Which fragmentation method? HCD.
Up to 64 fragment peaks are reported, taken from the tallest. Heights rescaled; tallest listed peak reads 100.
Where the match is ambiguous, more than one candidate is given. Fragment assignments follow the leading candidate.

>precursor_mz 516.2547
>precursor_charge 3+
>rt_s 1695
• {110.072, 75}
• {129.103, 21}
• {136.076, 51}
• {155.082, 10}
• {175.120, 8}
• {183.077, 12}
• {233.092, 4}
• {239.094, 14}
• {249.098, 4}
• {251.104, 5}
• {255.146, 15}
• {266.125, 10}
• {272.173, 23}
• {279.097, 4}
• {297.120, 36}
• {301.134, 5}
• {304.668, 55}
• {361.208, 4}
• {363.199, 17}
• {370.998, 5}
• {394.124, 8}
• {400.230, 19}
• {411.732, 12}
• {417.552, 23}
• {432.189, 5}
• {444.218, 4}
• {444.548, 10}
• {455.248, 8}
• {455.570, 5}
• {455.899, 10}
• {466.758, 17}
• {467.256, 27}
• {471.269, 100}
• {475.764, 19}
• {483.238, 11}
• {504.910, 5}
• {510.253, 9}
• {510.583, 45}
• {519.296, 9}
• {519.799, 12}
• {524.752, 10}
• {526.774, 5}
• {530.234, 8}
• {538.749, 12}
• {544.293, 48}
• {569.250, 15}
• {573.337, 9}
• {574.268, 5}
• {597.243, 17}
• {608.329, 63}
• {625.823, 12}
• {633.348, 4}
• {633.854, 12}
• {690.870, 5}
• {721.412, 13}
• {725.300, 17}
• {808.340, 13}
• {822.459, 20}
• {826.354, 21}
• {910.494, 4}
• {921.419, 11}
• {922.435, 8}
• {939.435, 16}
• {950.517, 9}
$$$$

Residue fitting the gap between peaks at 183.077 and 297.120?
The match is asparagine (N): gap 114.043, residue mass 114.043.

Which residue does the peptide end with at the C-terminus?
R, that is, arginine.

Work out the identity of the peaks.
immonium H = 110.07 | immonium Y = 136.08 | a2 = 155.08 | y1 = 175.12 | b2 = 183.08 | y2-NH3 = 255.15 | int(HQ) = 266.13 | y2 = 272.17 | b3 = 297.12 | y5 2+ = 304.67 | y6 2+ = 361.21 | y3 = 400.23 | y7 2+ = 411.73 | y10 3+ = 417.55 | y11 3+ = 455.57 | y8-H2O 2+ = 466.76 | y4 = 471.27 | y8 2+ = 475.76 | prec-H2O 3+ = 510.25 | prec-NH3 3+ = 510.58 | b9-NH3 2+ = 530.23 | b9 2+ = 538.75 | y9 2+ = 544.29 | a5 = 569.25 | b10 2+ = 574.27 | b5 = 597.24 | y5 = 608.33 | y10 2+ = 625.82 | y6 = 721.41 | b6 = 725.30 | b7-H2O = 808.34 | y7 = 822.46 | b7 = 826.35 | b8-H2O = 921.42 | b8 = 939.44 | y8 = 950.52

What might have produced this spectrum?
(-17.03)-QANYHQTLHAQPR 0.99